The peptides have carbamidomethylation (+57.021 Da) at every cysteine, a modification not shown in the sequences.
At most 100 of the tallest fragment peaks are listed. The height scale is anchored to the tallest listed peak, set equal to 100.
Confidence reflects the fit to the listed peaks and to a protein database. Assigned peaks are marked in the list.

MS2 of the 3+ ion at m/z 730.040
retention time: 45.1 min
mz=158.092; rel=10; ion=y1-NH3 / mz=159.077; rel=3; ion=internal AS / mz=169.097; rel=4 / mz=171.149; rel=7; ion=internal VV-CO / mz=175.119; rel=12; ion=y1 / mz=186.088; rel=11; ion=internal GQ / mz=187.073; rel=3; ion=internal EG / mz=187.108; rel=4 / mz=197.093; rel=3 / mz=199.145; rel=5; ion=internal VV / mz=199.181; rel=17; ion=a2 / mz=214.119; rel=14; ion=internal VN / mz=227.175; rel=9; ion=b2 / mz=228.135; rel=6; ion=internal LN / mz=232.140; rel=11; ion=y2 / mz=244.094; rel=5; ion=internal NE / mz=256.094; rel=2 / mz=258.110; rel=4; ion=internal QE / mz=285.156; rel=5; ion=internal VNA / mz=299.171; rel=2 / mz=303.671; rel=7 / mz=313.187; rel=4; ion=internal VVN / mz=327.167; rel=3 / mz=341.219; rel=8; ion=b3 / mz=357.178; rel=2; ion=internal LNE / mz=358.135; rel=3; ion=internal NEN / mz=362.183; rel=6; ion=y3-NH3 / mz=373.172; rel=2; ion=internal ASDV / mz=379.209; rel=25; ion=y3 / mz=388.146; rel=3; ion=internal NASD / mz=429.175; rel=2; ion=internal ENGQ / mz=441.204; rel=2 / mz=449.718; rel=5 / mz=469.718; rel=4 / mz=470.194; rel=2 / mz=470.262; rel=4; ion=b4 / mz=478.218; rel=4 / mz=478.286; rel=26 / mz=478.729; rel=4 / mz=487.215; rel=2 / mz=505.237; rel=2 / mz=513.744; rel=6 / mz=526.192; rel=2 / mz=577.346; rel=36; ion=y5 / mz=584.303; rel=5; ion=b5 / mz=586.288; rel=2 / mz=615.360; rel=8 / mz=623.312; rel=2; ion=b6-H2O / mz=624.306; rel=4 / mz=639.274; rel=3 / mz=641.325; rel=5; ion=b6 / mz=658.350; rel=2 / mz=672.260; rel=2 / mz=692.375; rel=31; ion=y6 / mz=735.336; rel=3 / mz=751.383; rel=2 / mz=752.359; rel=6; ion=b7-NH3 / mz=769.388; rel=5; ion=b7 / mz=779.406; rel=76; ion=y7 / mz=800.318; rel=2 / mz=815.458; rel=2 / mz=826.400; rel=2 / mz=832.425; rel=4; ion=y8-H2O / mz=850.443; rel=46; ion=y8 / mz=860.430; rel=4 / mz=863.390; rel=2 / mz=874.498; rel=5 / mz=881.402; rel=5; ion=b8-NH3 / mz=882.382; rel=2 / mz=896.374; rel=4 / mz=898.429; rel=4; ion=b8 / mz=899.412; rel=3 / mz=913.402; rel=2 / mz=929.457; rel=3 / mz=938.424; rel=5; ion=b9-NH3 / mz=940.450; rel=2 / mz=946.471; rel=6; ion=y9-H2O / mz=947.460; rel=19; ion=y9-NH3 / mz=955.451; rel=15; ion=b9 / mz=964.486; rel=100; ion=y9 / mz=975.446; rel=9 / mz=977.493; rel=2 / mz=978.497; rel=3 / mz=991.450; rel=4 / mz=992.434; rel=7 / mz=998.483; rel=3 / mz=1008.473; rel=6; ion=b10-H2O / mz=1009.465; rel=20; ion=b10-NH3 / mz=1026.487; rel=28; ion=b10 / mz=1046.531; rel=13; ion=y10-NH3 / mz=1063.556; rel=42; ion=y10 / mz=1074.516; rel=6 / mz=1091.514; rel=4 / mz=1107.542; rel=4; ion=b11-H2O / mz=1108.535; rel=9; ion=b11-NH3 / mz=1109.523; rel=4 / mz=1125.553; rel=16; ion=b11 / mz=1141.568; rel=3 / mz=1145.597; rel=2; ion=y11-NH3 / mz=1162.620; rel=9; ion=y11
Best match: LLNENGQEGAVVNASDVVFGR (0.99)
Modifications: none
Calculated mass: 2187.0920 Da
Intensity explained: 79%
Bond coverage: 18 of 20
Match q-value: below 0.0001
Protein match: Large ribosomal subunit protein uL4 (rplD, A0A095FSX4)
Neutral mass: 2187.098 Da

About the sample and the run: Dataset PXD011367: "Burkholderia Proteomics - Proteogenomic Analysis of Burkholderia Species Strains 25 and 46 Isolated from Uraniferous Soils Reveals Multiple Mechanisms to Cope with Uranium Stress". The sample was sourced from Burkholderia sp. H5.7(2011). Conditions of this sample: strain: SRS-46; genome: SAMN08567954; material: cells; treatment: untreated (no uranium); dose: 0 µM uranium; time: 1 day; medium: 4 M medium with 0.04% yeast extract. The protein sample was treated with trypsin for digestion. Measurements were performed with Q Exactive as the instrument.